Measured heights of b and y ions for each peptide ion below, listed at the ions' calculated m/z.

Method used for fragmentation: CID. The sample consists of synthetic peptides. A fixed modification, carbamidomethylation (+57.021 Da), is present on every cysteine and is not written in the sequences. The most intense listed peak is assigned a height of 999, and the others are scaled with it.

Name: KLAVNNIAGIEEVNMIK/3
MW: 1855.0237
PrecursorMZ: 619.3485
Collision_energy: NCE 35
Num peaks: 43
242.186 6 b(2)
253.144 1 y(4)(2+)
260.197 81 y(2)
313.223 19 b(3)
320.692 22 b(6)(2+)
367.199 30 y(6)(2+)
377.235 106 b(7)(2+)
391.237 85 y(3)
412.292 135 b(4)
412.753 135 b(8)(2+)
431.721 81 y(7)(2+)
441.264 62 b(9)(2+)
488.263 177 y(8)(2+)
497.806 369 b(10)(2+)
505.280 258 y(4)
516.773 168 y(9)(2+)
526.335 21 b(5)
552.292 118 y(10)(2+)
562.327 293 b(11)(2+)
604.349 238 y(5)
608.834 30 y(11)(2+)
626.848 52 b(12)(2+)
640.378 151 b(6)
665.855 1 y(12)(2+)
676.383 253 b(13)(2+)
722.877 83 y(13)(2+)
733.391 418 y(6)
733.404 418 b(14)(2+)
753.462 150 b(7)
772.411 13 y(14)(2+)
798.924 326 b(15)(2+)
824.499 234 b(8)
855.466 999 b(16)(2+)
862.434 589 y(7)
864.472 47 y(16)(2+)
881.520 199 b(9)
975.518 34 y(8)
994.604 110 b(10)
1032.539 229 y(9)
1103.577 187 y(10)
1123.647 5 b(11)
1216.661 1 y(11)
1252.690 3 b(12)

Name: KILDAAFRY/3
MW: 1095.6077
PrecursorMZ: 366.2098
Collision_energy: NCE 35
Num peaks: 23
121.597 1 b(2)(2+)
182.081 39 y(1)
235.652 14 b(4)(2+)
242.186 10 b(2)
243.129 175 y(3)(2+)
271.171 45 b(5)(2+)
278.648 190 y(4)(2+)
306.689 443 b(6)(2+)
314.166 29 y(5)(2+)
338.182 93 y(2)
355.270 12 b(3)
371.680 12 y(6)(2+)
380.224 37 b(7)(2+)
428.222 7 y(7)(2+)
458.274 58 b(8)(2+)
470.297 86 b(4)
484.764 11 y(8)(2+)
485.251 999 y(3)
541.334 494 b(5)
556.288 91 y(4)
612.372 79 b(6)
627.325 4 y(5)
742.352 1 y(6)

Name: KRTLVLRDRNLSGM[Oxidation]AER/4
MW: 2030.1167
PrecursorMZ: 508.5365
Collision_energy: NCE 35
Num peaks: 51
167.117 4 b(4)(3+)
175.119 202 y(1)
188.103 10 y(3)(2+)
200.139 5 b(5)(3+)
237.834 5 b(6)(3+)
250.171 15 b(4)(2+)
290.131 7 y(5)(2+)
299.705 14 b(5)(2+)
304.162 32 y(2)
328.210 7 b(8)(3+)
333.647 19 y(6)(2+)
350.510 6 y(9)(3+)
356.247 18 b(6)(2+)
375.199 143 y(3)
380.244 84 b(9)(3+)
386.251 71 b(3)
388.852 18 y(10)(3+)
390.189 12 y(7)(2+)
418.258 222 b(10)(3+)
434.298 71 b(7)(2+)
455.953 114 b(11)(3+)
478.581 26 y(12)(3+)
491.811 218 b(8)(2+)
503.971 3 b(13)(3+)
511.604 7 y(13)(3+)
522.234 88 y(4)
525.261 84 y(9)(2+)
552.982 86 b(14)(3+)
569.862 68 b(9)(2+)
576.661 118 b(15)(3+)
579.255 115 y(5)
582.775 224 y(10)(2+)
582.981 224 y(15)(3+)
598.404 999 b(5)
619.676 362 b(16)(3+)
626.883 36 b(10)(2+)
635.015 54 y(16)(3+)
660.826 67 y(11)(2+)
666.288 99 y(6)
683.425 24 b(11)(2+)
711.488 18 b(6)
717.368 17 y(12)(2+)
726.942 21 b(12)(2+)
755.452 27 b(13)(2+)
766.902 5 y(13)(2+)
779.372 28 y(7)
823.444 1 y(14)(2+)
867.589 2 b(7)
893.415 9 y(8)
952.018 1 y(16)(2+)
982.616 2 b(8)

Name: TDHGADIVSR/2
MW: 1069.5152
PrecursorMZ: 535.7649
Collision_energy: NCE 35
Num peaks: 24
175.119 11 y(1)
217.082 5 b(2)
262.151 19 y(2)
295.169 2 y(5)(2+)
299.117 2 b(6)(2+)
354.141 80 b(3)
359.198 3 y(7)(2+)
361.219 24 y(3)
405.193 5 b(8)(2+)
411.162 22 b(4)
427.728 999 y(8)(2+)
448.709 9 b(9)(2+)
474.303 143 y(4)
482.199 41 b(5)
485.241 56 y(9)(2+)
589.330 51 y(5)
597.226 52 b(6)
660.367 60 y(6)
710.310 25 b(7)
717.389 290 y(7)
809.379 22 b(8)
854.448 25 y(8)
896.411 9 b(9)
969.475 1 y(9)

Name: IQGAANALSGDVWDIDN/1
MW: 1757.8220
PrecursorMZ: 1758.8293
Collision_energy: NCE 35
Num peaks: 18
626.326 193 b(7)
662.278 276 y(5)
739.410 379 b(8)
761.346 78 y(6)
826.442 448 b(9)
998.490 732 b(11)
1020.427 398 y(9)
1097.559 999 b(12)
1133.511 342 y(10)
1204.548 146 y(11)
1283.638 501 b(13)
1318.591 437 y(12)
1389.628 177 y(13)
1398.665 387 b(14)
1511.749 472 b(15)
1517.687 163 y(15)
1626.776 142 b(16)
1645.745 93 y(16)

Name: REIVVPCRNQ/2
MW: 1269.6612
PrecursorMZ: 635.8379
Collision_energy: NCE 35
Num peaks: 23
261.119 12 y(2)
286.151 79 b(2)
299.190 1 b(5)(2+)
337.656 5 y(5)(2+)
387.190 6 y(6)(2+)
399.235 50 b(3)
417.220 45 y(3)
493.266 13 y(8)(2+)
498.303 182 b(4)
505.782 480 b(8)(2+)
557.787 20 y(9)(2+)
562.803 375 b(9)(2+)
577.251 25 y(4)
597.372 999 b(5)
674.304 353 y(5)
694.425 28 b(6)
773.372 157 y(6)
854.455 108 b(7)
872.441 164 y(7)
985.525 262 y(8)
1010.556 34 b(8)
1114.567 219 y(9)
1124.599 93 b(9)

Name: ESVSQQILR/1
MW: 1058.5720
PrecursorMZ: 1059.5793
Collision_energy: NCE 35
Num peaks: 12
316.150 4 b(3)
401.287 37 y(3)
403.182 12 b(4)
529.346 52 y(4)
531.241 15 b(5)
657.404 61 y(5)
659.299 55 b(6)
744.436 72 y(6)
772.384 31 b(7)
843.505 46 y(7)
885.468 23 b(8)
930.537 999 y(8)

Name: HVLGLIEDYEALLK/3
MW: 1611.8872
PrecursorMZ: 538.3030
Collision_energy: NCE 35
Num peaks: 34
187.144 3 y(3)(2+)
237.135 11 b(2)
260.197 151 y(2)
287.184 2 y(5)(2+)
317.208 216 b(6)(2+)
350.219 12 b(3)
368.716 68 y(6)(2+)
373.281 88 y(3)
381.729 275 b(7)(2+)
407.240 51 b(4)
426.229 148 y(7)(2+)
439.243 99 b(8)(2+)
444.318 147 y(4)
490.750 343 y(8)(2+)
520.324 999 b(5)
547.292 62 y(9)(2+)
573.361 225 y(5)
585.295 105 b(10)(2+)
620.814 174 b(11)(2+)
633.408 580 b(6)
677.356 436 b(12)(2+)
688.887 7 y(12)(2+)
733.898 402 b(13)(2+)
736.424 223 y(6)
738.421 13 y(13)(2+)
762.451 104 b(7)
851.451 415 y(7)
877.478 113 b(8)
980.494 239 y(8)
1040.541 6 b(9)
1093.578 3 y(9)
1169.584 1 b(10)
1240.621 23 b(11)
1353.705 6 b(12)

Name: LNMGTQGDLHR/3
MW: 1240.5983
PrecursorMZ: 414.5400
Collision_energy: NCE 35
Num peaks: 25
156.593 3 y(2)(2+)
175.119 21 y(1)
213.135 63 y(3)(2+)
228.134 285 b(2)
270.648 4 y(4)(2+)
299.159 30 y(5)(2+)
312.178 27 y(2)
359.175 139 b(3)
363.188 60 y(6)(2+)
413.712 1 y(7)(2+)
425.262 45 y(3)
442.223 341 y(8)(2+)
507.743 999 y(9)(2+)
517.244 5 b(5)
534.251 8 b(10)(2+)
540.289 60 y(4)
564.764 288 y(10)(2+)
597.310 70 y(5)
645.302 3 b(6)
702.324 1 b(7)
725.369 8 y(6)
817.351 9 b(8)
826.417 2 y(7)
883.438 5 y(8)
930.435 1 b(9)

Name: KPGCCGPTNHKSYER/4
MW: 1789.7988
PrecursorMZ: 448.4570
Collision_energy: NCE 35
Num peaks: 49
142.092 3 b(3)(2+)
152.584 2 y(2)(2+)
175.119 35 y(1)
222.107 16 b(4)(2+)
226.155 65 b(2)
228.122 4 y(5)(3+)
234.116 12 y(3)(2+)
277.632 35 y(4)(2+)
283.176 16 b(3)
302.123 23 b(5)(2+)
304.162 26 y(2)
330.633 68 b(6)(2+)
341.680 31 y(5)(2+)
345.505 12 y(8)(3+)
370.492 31 b(10)(3+)
377.856 184 y(9)(3+)
379.160 26 b(7)(2+)
410.209 61 y(6)(2+)
413.190 49 b(11)(3+)
429.683 315 b(8)(2+)
442.201 116 b(12)(3+)
443.207 54 b(4)
450.207 3 y(11)(3+)
467.225 93 y(3)
467.230 93 y(7)(2+)
486.705 35 b(9)(2+)
496.555 39 b(13)(3+)
503.550 47 y(12)(3+)
517.754 186 y(8)(2+)
539.570 76 b(14)(3+)
554.257 112 y(4)
554.909 212 y(14)(3+)
555.234 483 b(10)(2+)
566.281 999 y(9)(2+)
594.791 367 y(10)(2+)
603.238 39 b(5)
619.282 34 b(11)(2+)
660.259 66 b(6)
674.807 60 y(11)(2+)
682.352 19 y(5)
744.330 1 b(13)(2+)
754.822 6 y(12)(2+)
757.312 2 b(7)
783.333 5 y(13)(2+)
819.411 6 y(6)
858.360 1 b(8)
933.454 1 y(7)
972.403 1 b(9)
1034.501 1 y(8)

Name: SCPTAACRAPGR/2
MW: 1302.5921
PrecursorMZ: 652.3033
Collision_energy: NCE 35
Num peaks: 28
232.140 17 y(2)
248.070 132 b(2)
329.193 333 y(3)
345.123 7 b(3)
358.685 20 y(6)(2+)
394.203 46 y(7)(2+)
400.230 344 y(4)
429.722 80 y(8)(2+)
446.170 19 b(4)
452.692 5 b(8)(2+)
480.246 19 y(9)(2+)
488.210 7 b(9)(2+)
517.208 24 b(5)
528.772 999 y(10)(2+)
556.331 60 y(5)
565.247 9 b(11)(2+)
588.245 56 b(6)
608.787 104 y(11)(2+)
716.362 47 y(6)
748.275 11 b(7)
787.399 68 y(7)
858.436 37 y(8)
904.376 302 b(8)
959.484 27 y(9)
975.414 290 b(9)
1056.537 107 y(10)
1072.466 6 b(10)
1129.488 228 b(11)

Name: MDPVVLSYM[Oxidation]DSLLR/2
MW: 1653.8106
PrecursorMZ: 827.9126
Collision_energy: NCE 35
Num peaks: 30
247.075 4 b(2)
288.203 43 y(2)
344.127 20 b(3)
401.287 40 y(3)
443.196 89 b(4)
457.226 3 y(7)(2+)
488.319 63 y(4)
500.742 14 y(8)(2+)
542.264 342 b(5)
557.284 11 y(9)(2+)
603.346 86 y(5)
606.818 17 y(10)(2+)
655.348 424 b(6)
656.352 121 y(11)(2+)
704.879 999 y(12)(2+)
742.380 178 b(7)
750.381 152 y(6)
762.392 40 y(13)(2+)
905.444 74 b(8)
913.445 263 y(7)
1000.477 686 y(8)
1052.479 57 b(9)
1113.561 662 y(9)
1167.506 45 b(10)
1212.629 252 y(10)
1254.538 30 b(11)
1311.698 16 y(11)
1367.622 34 b(12)
1408.750 17 y(12)
1480.706 68 b(13)